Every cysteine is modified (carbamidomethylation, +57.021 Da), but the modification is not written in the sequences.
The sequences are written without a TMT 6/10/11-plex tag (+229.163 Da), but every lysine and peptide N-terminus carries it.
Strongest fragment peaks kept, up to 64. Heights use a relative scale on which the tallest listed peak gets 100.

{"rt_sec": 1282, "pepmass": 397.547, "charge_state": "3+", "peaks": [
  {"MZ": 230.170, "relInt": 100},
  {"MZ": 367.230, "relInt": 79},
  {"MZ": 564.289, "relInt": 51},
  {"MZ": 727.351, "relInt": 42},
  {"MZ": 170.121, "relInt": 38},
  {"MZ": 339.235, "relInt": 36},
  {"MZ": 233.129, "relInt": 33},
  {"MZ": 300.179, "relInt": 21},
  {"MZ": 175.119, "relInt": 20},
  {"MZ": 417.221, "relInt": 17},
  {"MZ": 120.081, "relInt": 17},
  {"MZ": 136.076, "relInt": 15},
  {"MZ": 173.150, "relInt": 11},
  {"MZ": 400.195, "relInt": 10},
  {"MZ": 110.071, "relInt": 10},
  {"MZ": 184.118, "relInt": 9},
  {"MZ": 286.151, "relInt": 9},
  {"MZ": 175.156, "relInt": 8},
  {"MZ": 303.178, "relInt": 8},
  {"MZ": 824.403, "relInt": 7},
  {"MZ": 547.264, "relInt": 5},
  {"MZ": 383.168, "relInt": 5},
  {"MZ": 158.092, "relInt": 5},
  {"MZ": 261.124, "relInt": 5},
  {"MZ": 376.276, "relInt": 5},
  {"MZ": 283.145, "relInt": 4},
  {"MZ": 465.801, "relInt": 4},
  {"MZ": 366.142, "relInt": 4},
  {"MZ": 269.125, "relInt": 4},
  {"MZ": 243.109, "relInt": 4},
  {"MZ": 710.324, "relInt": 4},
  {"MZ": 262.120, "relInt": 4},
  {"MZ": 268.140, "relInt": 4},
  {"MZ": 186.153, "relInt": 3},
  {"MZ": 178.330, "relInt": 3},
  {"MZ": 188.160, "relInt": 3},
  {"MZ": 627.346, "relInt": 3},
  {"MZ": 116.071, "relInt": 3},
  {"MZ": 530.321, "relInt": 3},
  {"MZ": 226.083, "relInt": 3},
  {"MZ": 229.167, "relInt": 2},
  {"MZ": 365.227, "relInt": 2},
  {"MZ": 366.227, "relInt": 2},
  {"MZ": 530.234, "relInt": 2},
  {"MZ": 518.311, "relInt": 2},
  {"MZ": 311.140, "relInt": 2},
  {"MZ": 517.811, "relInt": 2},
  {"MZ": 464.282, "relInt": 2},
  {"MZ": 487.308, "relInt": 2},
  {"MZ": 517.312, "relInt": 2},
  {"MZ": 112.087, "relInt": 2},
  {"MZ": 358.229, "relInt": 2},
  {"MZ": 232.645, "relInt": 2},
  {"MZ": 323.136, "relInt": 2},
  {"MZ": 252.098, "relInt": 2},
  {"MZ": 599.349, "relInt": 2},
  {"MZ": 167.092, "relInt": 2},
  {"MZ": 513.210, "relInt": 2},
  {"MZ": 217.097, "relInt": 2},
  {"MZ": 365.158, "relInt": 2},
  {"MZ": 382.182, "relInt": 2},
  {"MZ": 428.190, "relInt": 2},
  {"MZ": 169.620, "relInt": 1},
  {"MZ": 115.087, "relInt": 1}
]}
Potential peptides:
* HPYFNQR: 99%
Modifications: only the fixed ones
Chemical formula: C52[13C]4H80N15[15N]O13
Matched intensity: 76%
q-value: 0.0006
Observed mass: 1189.619 Da
Order taken from the database: none
Assignments: 110.071 imm H; 112.087 imm R-NH3; 120.081 imm F; 136.076 imm Y; 158.092 y1-NH3; 175.119 y1; 184.118 b1++; 230.170 intact tag; 232.645 b2++; 233.129 internal PY-CO; 243.109 internal NQ; 261.124 internal PY; 262.120 internal FN; 283.145 internal YF-CO; 286.151 y2-NH3; 303.178 y2; 311.140 internal YF; 339.235 a1; 367.230 b1; 400.195 y3-NH3; 417.221 y3; 464.282 b2; 547.264 y4-NH3; 564.289 y4; 599.349 a3; 627.346 b3; 710.324 y5-NH3; 727.351 y5; 824.403 y6

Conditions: The sample was taken from Homo sapiens. The digest was prepared with trypsin. Spectra from Orbitrap Fusion Lumos, fragmentation method HCD.